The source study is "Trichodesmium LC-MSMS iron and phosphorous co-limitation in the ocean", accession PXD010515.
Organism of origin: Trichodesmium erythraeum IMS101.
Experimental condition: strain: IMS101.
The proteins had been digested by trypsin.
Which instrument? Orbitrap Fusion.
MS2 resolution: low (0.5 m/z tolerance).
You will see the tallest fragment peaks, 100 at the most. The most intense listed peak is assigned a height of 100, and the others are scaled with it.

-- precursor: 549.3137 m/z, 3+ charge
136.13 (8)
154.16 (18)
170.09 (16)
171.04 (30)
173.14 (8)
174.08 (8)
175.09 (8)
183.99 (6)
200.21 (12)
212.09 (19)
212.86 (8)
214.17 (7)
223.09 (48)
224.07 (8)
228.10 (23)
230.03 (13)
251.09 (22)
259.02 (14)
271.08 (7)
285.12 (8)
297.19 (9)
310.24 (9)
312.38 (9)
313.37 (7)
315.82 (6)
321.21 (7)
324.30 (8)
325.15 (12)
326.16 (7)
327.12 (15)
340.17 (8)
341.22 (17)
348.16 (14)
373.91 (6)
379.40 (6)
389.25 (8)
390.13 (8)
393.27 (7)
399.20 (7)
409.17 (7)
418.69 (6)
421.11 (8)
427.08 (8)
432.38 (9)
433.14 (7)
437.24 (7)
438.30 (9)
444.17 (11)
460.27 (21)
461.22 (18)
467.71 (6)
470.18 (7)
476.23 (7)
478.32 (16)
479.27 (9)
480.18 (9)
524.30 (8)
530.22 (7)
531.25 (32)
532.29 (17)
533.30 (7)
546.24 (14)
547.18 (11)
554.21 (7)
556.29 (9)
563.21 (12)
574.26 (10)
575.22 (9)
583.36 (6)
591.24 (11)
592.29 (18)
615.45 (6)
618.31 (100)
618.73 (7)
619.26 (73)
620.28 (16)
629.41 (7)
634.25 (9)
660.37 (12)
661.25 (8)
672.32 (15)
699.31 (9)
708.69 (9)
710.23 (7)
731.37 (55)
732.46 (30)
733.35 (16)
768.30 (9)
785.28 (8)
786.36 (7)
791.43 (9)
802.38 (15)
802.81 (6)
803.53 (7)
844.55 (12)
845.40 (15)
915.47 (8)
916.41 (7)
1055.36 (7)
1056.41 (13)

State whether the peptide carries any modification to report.
Negative.

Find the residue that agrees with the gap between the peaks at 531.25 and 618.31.
The spacing comes out at 87.06. That corresponds to serine (S), residue mass 87.03.

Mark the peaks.
136.13: immonium Y, 175.09: y1, 223.09: a2, 251.09: b2, 389.25: y3, 460.27: y4, 478.32: b4, 531.25: y5, 574.26: b5-NH3, 591.24: b5, 618.31: y6, 629.41: b12(2+), 660.37: a6, 731.37: y7, 732.46: y7 iso1, 802.38: b7, 844.55: y8, 915.47: b8

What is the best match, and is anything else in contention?
SYLNIPNIISAALTR (99%)

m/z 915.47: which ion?
The identity of the m/z 915.47 peak is b8: the first 8 residues (SYLNIPNI), charge 1+.

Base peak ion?
The peak at m/z 618.31 is y6: the last 6 residues (SAALTR), charge 1+.

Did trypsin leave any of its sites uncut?
No site was missed.